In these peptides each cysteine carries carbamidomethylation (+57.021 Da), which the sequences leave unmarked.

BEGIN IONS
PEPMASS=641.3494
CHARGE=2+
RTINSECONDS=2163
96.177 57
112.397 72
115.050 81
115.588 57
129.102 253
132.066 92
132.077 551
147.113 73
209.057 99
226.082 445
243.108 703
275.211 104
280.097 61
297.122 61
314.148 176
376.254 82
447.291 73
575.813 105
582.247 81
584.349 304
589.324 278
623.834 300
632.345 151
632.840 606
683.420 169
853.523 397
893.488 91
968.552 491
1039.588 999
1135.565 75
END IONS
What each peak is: y1 (147.113) | y2 (275.211) | y3 (376.254) | y4 (447.291) | y5 (584.349) | y6 (683.420) | y8 (853.523) | y9 (968.552) | y10 (1039.588) | b2 (243.108) | b3 (314.148) | y1-H2O (129.102) | y11-NH3++ (575.813) | b2-NH3 (226.082) | b3-NH3 (297.122) | b6-NH3 (582.247) | p-H2O++ (632.345) | p-NH3++ (632.840)
Putative IDs:
  NQADGLVHATKK (confidence 99%)
Mods: none | Monoisotopic mass: 1280.6837 Da | Explained intensity: 74% | Bonds covered: 9 of 11 | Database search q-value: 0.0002 | Measured neutral mass: 1280.684 Da

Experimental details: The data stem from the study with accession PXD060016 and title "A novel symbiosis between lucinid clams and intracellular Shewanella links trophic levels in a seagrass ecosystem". Recorded for this sample: organism: Loripes orbiculatus with symbionts (Candidatus Thiodiazotropha taylori, Shewanella sp.); material: gill tissue; setting: intertidal seagrass sediment. Proteolysis was carried out with trypsin. The mass spectrometer used was Q Exactive HF, with HCD as the fragmentation method.